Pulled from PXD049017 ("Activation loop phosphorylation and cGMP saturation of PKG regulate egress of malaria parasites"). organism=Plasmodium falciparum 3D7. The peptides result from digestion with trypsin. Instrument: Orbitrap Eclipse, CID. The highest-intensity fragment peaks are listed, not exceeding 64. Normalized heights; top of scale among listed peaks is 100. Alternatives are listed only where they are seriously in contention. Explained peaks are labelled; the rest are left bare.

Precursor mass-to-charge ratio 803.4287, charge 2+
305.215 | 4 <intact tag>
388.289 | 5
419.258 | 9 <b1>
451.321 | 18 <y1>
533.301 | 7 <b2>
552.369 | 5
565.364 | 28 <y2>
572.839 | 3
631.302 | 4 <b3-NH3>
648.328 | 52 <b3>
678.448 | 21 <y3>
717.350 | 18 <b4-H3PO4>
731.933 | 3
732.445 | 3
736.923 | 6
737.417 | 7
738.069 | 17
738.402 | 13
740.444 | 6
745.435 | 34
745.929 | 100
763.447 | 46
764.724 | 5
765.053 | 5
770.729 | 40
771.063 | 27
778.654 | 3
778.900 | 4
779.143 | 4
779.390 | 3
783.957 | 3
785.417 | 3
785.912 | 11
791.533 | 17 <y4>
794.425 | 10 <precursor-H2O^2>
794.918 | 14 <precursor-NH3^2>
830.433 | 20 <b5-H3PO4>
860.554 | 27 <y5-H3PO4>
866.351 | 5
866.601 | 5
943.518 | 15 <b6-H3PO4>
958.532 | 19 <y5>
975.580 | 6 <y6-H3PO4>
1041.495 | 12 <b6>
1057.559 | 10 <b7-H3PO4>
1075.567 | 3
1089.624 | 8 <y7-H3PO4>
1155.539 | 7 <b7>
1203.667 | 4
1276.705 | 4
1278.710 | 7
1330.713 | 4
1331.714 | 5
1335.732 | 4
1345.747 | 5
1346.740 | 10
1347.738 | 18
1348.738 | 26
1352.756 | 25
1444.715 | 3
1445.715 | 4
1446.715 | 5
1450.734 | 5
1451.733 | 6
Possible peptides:
- [+304.2071]-NNDS[+79.9663]IINK[+304.2071]: 99%
Calculated monoisotopic mass: 1604.8420 Da; Share of listed intensity explained: 39%; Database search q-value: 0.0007; Protein's organism: Plasmodium falciparum